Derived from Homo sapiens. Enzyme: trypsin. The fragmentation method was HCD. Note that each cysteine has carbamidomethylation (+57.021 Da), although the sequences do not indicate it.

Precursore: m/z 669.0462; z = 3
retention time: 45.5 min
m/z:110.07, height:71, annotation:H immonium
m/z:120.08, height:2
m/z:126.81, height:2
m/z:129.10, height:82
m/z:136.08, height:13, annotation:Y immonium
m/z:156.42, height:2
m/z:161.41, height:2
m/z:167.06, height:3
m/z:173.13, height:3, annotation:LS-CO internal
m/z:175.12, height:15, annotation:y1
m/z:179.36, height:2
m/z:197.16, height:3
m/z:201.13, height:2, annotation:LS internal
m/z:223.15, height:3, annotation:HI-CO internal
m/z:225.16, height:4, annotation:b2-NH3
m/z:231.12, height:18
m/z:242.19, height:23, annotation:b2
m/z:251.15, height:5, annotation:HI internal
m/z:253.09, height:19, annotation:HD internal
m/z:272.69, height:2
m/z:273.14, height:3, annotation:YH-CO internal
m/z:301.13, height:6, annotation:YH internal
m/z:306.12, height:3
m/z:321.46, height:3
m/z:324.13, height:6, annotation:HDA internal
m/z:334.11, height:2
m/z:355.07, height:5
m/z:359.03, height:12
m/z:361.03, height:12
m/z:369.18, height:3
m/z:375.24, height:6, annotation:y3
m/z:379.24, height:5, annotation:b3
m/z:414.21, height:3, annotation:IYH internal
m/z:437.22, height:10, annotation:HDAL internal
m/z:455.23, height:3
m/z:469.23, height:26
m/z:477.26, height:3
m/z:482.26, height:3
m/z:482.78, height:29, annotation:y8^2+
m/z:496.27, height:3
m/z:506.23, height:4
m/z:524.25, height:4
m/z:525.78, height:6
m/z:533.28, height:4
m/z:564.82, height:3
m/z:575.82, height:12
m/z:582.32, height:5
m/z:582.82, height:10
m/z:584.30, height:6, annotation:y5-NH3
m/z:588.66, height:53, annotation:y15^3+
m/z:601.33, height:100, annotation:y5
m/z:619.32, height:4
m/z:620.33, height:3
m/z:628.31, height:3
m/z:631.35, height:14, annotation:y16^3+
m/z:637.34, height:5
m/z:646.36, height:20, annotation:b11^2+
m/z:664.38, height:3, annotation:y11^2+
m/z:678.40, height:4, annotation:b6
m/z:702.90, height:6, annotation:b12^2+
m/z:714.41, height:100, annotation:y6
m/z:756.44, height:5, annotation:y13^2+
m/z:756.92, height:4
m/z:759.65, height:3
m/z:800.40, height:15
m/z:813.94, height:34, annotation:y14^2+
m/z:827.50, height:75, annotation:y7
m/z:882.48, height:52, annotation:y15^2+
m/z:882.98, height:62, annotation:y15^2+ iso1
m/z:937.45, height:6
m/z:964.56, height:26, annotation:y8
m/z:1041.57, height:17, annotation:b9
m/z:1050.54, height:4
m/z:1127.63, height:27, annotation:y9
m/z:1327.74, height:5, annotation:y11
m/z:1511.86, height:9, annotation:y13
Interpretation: IKHDALSIYHILPETVR, probability 99%
Formula: C92H149N25O25
Error: +0.6 ppm
Protein match: Putative methyltransferase NSUN7 (NSUN7, Q8NE18)
Location: 177-193
Measured neutral mass: 2004.117 Da